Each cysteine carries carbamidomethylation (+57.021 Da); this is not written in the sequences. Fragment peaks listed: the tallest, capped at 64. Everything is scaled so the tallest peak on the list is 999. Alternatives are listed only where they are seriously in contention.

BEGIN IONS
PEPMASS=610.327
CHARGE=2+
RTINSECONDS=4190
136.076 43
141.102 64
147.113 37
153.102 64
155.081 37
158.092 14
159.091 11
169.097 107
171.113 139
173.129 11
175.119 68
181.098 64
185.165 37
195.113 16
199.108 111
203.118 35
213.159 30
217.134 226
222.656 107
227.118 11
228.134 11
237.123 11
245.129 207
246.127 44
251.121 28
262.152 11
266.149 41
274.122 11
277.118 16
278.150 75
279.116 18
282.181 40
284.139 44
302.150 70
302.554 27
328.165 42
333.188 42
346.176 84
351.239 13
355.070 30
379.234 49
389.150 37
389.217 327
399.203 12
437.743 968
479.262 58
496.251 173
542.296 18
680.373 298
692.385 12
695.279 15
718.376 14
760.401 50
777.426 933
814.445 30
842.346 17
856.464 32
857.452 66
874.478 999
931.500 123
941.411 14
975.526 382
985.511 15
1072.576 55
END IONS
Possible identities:
#1 FPTPPAIYTGR (firm, 99%)
PTMs: none | Calculated monoisotopic mass: 1218.6397 Da | Bond coverage: 8 of 10 | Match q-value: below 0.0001 | Order not shown by the fragments: A6-I7, T9-G10
Fragment assignments:
* 136.08 = Y immonium
* 141.10 = int PA-CO
* 158.09 = y1-NH3
* 169.10 = int PA
* 171.11 = int PT-CO
* 175.12 = y1
* 181.10 = int PT-H2O
* 195.11 = int PP
* 199.11 = int PT
* 217.13 = a2
* 227.12 = b2-H2O
* 245.13 = b2
* 266.15 = int PPA
* 282.18 = int PAI
* 328.17 = b3-H2O
* 333.19 = y3
* 346.18 = b3
* 379.23 = int PPAI
* 389.22 = y7²⁺
* 437.74 = y8²⁺
* 479.26 = y9-H2O²⁺
* 496.25 = y4
* 542.30 = int PPAIY
* 680.37 = y6
* 760.40 = y7-NH3
* 777.43 = y7
* 856.46 = y8-H2O
* 857.45 = y8-NH3
* 874.48 = y8
* 975.53 = y9
* 1072.58 = y10

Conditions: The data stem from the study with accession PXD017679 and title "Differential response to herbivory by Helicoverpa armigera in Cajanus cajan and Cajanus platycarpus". Material from Cajanus cajan was analysed. Sample conditions: material: leaf. Enzymatic digestion was performed using trypsin. Mass spectrometer: Q Exactive HF.